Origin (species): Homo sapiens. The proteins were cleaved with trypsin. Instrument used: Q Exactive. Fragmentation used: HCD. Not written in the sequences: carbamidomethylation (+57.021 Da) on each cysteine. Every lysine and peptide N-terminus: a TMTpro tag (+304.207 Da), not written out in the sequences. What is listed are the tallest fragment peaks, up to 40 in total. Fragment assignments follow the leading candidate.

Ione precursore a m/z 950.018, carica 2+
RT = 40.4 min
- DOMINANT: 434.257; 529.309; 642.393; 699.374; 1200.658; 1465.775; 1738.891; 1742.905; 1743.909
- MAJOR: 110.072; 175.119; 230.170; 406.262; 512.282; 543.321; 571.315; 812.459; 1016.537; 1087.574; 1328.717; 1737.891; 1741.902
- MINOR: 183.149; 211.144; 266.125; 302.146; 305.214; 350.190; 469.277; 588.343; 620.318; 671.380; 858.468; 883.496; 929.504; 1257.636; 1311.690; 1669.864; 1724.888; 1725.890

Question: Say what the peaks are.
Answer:
b1+	434.257
y6+	642.393
y5+	529.309
y14+	1465.775
b3+	699.374
y12+	1200.658
y11+	1087.574
b2+	571.315
y5-NH3+	512.282
y10+	1016.537
imm. H	110.072
y1+	175.119
y13+	1328.717
a1+	406.262
b4+	812.459
a2+	543.321
y9+	929.504
internal-HQ	266.125
cleaved tag	305.214
y8+	858.468
b5+	883.496
internal-LP-CO	183.149
a3+	671.380
y13-NH3+	1311.690
b9-H2O++	620.318
y3-NH3+	302.146
b9+	1257.636
internal-LP	211.144

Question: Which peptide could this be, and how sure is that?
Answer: EHQLASASELPLGSR (high, 99%)

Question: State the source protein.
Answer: Protein ZNRD2 (ZNRD2, O60232), residues 98 to 112.

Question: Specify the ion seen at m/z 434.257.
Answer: At m/z 434.257: b1+, corresponding to the first residue (E), charge 1+.

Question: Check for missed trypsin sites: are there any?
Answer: Zero.

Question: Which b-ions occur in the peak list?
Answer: b1, b2, b3, b4, b5 and b9.